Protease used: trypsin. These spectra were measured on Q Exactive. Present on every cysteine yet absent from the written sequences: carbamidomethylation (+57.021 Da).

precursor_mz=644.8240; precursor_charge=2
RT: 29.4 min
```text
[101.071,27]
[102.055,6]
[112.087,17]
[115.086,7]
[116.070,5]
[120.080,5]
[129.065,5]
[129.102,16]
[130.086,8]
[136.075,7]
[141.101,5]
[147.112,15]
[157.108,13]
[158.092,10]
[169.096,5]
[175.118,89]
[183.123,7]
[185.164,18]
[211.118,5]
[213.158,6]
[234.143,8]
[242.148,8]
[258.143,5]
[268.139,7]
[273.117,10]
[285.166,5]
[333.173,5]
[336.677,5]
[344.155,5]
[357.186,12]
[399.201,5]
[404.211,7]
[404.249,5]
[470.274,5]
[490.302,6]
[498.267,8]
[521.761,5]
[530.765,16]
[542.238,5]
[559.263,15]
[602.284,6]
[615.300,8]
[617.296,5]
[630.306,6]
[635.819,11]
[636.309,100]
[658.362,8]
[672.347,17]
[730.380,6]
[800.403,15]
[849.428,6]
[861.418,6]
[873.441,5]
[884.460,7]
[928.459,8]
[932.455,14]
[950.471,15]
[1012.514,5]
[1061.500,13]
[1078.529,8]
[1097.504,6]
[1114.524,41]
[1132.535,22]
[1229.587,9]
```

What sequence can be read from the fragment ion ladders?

Since the precursor at m/z 644.8240 has charge 2+, its neutral mass is 1287.633 Da.

In the y series, reading runs from the C-terminus and begins at water plus a proton (19.018):
y1 175.118: +156.100 = R
y 617.296: +442.178 = residues left unassigned
y 730.380: +113.084 = L/I
y 861.418: +131.038 = M
y 932.455: +71.037 = A
y 1061.500: +129.045 = E
y 1132.535: +71.035 = A
Mass difference, last y ion to MH+: 156.11 = R

Beginning at a proton (1.007), read the b ions from the N-terminus:
b 357.186: +356.179 = residues left unassigned
b 559.263: +202.077 = a gap consistent with A + M, or D + S, or T + T
b 672.347: +113.084 = L/I
b 800.403: +128.056 = Q
b 928.459: +128.056 = Q
b 1114.524: +186.065 = a gap consistent with W, or A + D, or E + G
From the final b ion to the whole peptide (MH+ minus water): 156.11 = R

From these steps alone: RAEAMLQQ[186.065]R. L stands for leucine or isoleucine, which have the same mass.

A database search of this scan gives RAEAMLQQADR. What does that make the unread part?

186.065 Da is AD, whose residues add up to 186.064.
Its calculated mass is 1287.635 Da, and the precursor gives 1287.633.

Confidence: 99%
What each peak is:
Imm-Q 101.071
Imm-E 102.055
Imm-R-NH3 112.087
y1-H2O 157.108
y1-NH3 158.092
y1 175.118
b2-NH3 211.118
int LQ 242.148
y2-NH3 273.117
b6++ 336.677
y3-NH3 344.155
b3 357.186
b5-NH3 542.238
b5 559.263
y5 617.296
precursor-H2O++ 635.819
precursor-NH3++ 636.309
b6 672.347
y6 730.380
b7 800.403
y7 861.418
b8 928.459
y8 932.455
y9 1061.500
b10-NH3 1097.504
b10 1114.524
y10 1132.535